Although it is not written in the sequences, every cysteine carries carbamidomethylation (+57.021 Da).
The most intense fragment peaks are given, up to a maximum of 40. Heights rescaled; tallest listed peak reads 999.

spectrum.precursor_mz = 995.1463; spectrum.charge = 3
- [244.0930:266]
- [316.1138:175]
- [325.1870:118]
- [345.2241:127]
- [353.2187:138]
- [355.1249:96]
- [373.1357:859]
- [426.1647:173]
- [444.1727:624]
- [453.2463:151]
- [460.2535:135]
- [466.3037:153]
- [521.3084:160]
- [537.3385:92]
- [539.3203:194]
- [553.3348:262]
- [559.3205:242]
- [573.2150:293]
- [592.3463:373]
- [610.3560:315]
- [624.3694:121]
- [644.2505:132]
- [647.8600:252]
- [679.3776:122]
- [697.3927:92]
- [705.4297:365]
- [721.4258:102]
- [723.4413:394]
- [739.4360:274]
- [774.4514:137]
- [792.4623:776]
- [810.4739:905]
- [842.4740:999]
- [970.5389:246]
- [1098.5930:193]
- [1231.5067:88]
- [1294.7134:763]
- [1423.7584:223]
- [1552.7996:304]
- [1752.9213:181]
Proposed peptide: [Acetyl]-SADGAEADGSTQVTVEEPVQQPSVVDRVA
Confidence: almost certain, 99%
Modifications: acetylation on the N-terminus
Formula: C123H199N35O51
Precursor mass error: +3.9 ppm
Explained intensity: 57%
Bonds covered: 15 of 28
Source protein: Perilipin-3 (PLIN3, O60664)
Location: 2-30
Organism: Homo sapiens
Observed mass: 2982.417 Da
Order taken from the database: S1-D3, D8-V13, T14-V15, P18-V19, P22-V24, R27-A29
Interpreted peaks:
- [244.0930:266] = internal ADG
- [316.1138:175] = b3
- [325.1870:118] = internal PVQ
- [345.2241:127] = y3
- [353.2187:138] = none
- [355.1249:96] = b4-H2O
- [373.1357:859] = b4
- [426.1647:173] = b5-H2O
- [444.1727:624] = b5
- [453.2463:151] = internal PVQQ
- [460.2535:135] = y4
- [466.3037:153] = none
- [521.3084:160] = none
- [537.3385:92] = none
- [539.3203:194] = none
- [553.3348:262] = none
- [559.3205:242] = y5
- [573.2150:293] = b6
- [592.3463:373] = none
- [610.3560:315] = none
- [624.3694:121] = none
- [644.2505:132] = b7
- [647.8600:252] = y12(2+)
- [679.3776:122] = none
- [697.3927:92] = none
- [705.4297:365] = none
- [721.4258:102] = none
- [723.4413:394] = none
- [739.4360:274] = none
- [774.4514:137] = none
- [792.4623:776] = none
- [810.4739:905] = none
- [842.4740:999] = y8
- [970.5389:246] = y9
- [1098.5930:193] = y10
- [1231.5067:88] = b13
- [1294.7134:763] = y12
- [1423.7584:223] = y13
- [1552.7996:304] = y14
- [1752.9213:181] = y16

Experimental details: The sample derives from Homo sapiens. The sample: material: glioblastoma cell line cells. Ions fragmented via HCD.